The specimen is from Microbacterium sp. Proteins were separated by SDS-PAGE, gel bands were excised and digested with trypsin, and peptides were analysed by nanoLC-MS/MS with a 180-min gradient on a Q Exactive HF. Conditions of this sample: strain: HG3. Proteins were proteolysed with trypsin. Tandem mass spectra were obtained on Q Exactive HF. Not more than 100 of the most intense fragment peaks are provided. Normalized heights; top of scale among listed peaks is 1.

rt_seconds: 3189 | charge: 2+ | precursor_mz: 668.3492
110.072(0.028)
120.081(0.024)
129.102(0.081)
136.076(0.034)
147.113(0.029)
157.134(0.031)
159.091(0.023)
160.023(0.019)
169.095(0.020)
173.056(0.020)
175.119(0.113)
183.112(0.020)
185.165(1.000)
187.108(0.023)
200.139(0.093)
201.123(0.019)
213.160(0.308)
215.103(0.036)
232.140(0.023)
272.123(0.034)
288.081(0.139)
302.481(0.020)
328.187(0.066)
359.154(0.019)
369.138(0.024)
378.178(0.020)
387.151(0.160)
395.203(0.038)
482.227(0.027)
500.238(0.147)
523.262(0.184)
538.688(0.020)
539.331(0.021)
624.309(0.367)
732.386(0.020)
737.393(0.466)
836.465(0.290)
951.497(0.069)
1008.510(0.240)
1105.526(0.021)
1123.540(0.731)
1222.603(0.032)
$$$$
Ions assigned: imm. Y = 136.08; internal DG = 173.06; y1 = 175.12; a2 = 185.17; internal VD-CO = 187.11; b2 = 213.16; internal VD = 215.10; y2 = 232.14; internal VDG = 272.12; internal DGD = 288.08; b3 = 328.19; y3-NH3 = 378.18; internal VDGD = 387.15; y3 = 395.20; b5-H2O = 482.23; b5 = 500.24; y5 = 523.26; y6 = 624.31; y7 = 737.39; y8 = 836.47; y9 = 951.50; y10 = 1008.51; y11-H2O = 1105.53; y11 = 1123.54; y12 = 1222.60
Shortlist:
#1 LVDGDVITGAYGR 0.99
Elemental formula: C58H94N16O20
Calculated monoisotopic mass: 1334.6830 Da
Share of listed intensity explained: 90%
Backbone bonds with an ion: 11 of 12
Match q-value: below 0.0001